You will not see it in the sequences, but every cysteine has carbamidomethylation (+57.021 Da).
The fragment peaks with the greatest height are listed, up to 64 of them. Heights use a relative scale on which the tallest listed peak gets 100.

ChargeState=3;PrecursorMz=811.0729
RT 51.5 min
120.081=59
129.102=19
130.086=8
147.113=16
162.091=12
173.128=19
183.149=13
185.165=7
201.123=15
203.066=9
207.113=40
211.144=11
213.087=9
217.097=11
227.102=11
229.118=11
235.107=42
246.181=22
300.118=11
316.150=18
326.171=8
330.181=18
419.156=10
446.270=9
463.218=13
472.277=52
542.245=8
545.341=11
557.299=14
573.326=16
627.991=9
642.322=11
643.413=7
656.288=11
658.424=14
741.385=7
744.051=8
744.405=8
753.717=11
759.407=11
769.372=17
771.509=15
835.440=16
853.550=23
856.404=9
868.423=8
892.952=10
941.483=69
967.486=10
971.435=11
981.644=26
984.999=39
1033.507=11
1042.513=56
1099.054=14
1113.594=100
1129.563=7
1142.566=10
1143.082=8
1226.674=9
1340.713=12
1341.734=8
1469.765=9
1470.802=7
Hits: {"FSIDSPDSLENIPEKWTPEVK": 0.99}
Molecular formula: C110H167N25O37; Precursor mass error: +0.6 ppm; Order not shown by the fragments: S8-L9, P13-K15, P18-E19
Peak annotations:
120.081=59 "F immonium"
129.102=19 "y1-H2O"
130.086=8 "y1-NH3"
147.113=16 "y1"
162.091=12 "unassigned"
173.128=19 "int. SI-CO"
183.149=13 "int. IP-CO"
185.165=7 "unassigned"
201.123=15 "int. SI"
203.066=9 "int. DS"
207.113=40 "a2"
211.144=11 "int. IP"
213.087=9 "int. PD"
217.097=11 "b2-H2O"
227.102=11 "int. PE"
229.118=11 "int. ID"
235.107=42 "b2"
246.181=22 "y2"
300.118=11 "int. DSP"
316.150=18 "int. SID"
326.171=8 "int. PEV"
330.181=18 "b3-H2O"
419.156=10 "unassigned"
446.270=9 "unassigned"
463.218=13 "b4"
472.277=52 "y4"
542.245=8 "int. PDSLE"
545.341=11 "unassigned"
557.299=14 "y9(2+)"
573.326=16 "y5"
627.991=9 "unassigned"
642.322=11 "int. PEKWT"
643.413=7 "unassigned"
656.288=11 "int. PDSLEN"
658.424=14 "unassigned"
741.385=7 "unassigned"
744.051=8 "unassigned"
744.405=8 "unassigned"
753.717=11 "unassigned"
759.407=11 "y6"
769.372=17 "unassigned"
771.509=15 "unassigned"
835.440=16 "y14(2+)"
853.550=23 "unassigned"
856.404=9 "unassigned"
868.423=8 "unassigned"
892.952=10 "y15(2+)"
941.483=69 "y16(2+)"
967.486=10 "unassigned"
971.435=11 "unassigned"
981.644=26 "unassigned"
984.999=39 "y17(2+)"
1033.507=11 "y18-H2O(2+)"
1042.513=56 "y18(2+)"
1099.054=14 "y19(2+)"
1113.594=100 "y9"
1129.563=7 "unassigned"
1142.566=10 "y20(2+)"
1143.082=8 "unassigned"
1226.674=9 "y10"
1340.713=12 "y11"
1341.734=8 "unassigned"
1469.765=9 "y12"
1470.802=7 "unassigned"

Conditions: Species sampled: Homo sapiens. Fragmentation was carried out by HCD.